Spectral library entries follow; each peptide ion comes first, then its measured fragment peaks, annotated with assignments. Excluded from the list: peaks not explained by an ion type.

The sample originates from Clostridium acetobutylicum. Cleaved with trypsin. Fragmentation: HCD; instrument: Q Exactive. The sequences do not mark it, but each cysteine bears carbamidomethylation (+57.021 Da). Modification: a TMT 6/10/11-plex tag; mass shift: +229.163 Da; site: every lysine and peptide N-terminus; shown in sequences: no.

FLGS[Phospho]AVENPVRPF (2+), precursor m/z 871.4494
  822.447  999 precursor-H3PO4++
  230.167  108 intact tag
  691.384  90 b11-H3PO4++
  377.234  76 b1
  616.358  64 b4-H3PO4
  729.391  51 y6
  615.353  45 y5
  1029.537  44 b8-H3PO4
  263.135  44 y2
  490.319  41 b2
  1154.579  41 y11-H3PO4
  1028.540  38 y9
  349.238  34 a1
  1267.661  32 y12-H3PO4
  547.336  28 b3
  915.501  24 b7-H3PO4
  740.370  22 b11++
  687.394  21 b5-H3PO4
  1127.520  18 b8
  120.079  16 F immonium
  957.496  14 y8
  786.465  14 b6-H3PO4
  1097.560  14 y10-H3PO4
  197.126  14 int. PV
Match confidence: high